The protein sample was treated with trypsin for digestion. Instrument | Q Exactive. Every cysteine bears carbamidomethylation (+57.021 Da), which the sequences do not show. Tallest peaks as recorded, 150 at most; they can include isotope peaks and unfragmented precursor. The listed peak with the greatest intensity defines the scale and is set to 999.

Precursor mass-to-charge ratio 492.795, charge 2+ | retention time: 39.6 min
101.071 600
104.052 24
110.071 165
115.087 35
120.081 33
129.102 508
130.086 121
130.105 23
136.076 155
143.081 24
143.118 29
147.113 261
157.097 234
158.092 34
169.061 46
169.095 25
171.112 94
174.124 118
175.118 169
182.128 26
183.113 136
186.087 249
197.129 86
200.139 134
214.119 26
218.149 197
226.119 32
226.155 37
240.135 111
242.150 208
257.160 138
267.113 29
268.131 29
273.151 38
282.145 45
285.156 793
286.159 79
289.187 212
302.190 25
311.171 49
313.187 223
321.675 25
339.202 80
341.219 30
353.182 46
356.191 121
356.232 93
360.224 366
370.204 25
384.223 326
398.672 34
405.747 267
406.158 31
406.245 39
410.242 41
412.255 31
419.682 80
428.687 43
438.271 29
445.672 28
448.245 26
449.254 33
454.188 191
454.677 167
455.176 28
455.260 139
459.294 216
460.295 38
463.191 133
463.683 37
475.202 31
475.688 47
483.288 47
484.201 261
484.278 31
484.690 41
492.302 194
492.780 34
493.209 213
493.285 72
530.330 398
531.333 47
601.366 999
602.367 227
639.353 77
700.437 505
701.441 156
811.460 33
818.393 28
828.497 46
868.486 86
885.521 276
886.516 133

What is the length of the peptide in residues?
11 amino acid residues.

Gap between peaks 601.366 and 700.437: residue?
Taking the difference yields 99.071, in agreement with valine (V), residue mass 99.068.

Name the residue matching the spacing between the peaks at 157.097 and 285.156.
Measured gap 128.059 versus residue mass 128.059: a match to glutamine (Q).

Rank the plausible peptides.
VGQVAAVAAAK [99%]

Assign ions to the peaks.
101.071	Imm-Q
115.087	int(AA-CO)
129.102	a(2)
130.086	y(1)-NH3
130.105	a(2)+i
143.081	int(AA)
143.118	int(VA-CO)
147.113	y(1)
157.097	b(2)
158.092	int(GQ-CO)
171.112	int(VA)
186.087	int(GQ)
200.139	y(2)-H2O
214.119	int(AAA)
218.149	y(2)
242.150	int(VAA)
257.160	a(3)
268.131	b(3)-NH3
285.156	b(3)
286.159	b(3)+i
289.187	y(3)
313.187	int(AAVA)
341.219	int(VAAV)
356.191	int(GQVA)
356.232	a(4)
360.224	y(4)
384.223	b(4)
455.260	b(5)
459.294	y(5)
460.295	y(5)+i
484.278	prec-NH3^2
530.330	y(6)
531.333	y(6)+i
601.366	y(7)
602.367	y(7)+i
700.437	y(8)
701.441	y(8)+i
811.460	y(9)-NH3
828.497	y(9)
868.486	y(10)-NH3
885.521	y(10)

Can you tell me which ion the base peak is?
The peak at m/z 601.366 is the ion y(7), which here means the last 7 residues (AAVAAAK), charge 1+.

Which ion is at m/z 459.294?
The m/z 459.294 peak is y(5), meaning the last 5 residues (VAAAK), charge 1+.

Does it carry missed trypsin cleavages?
Zero missed sites.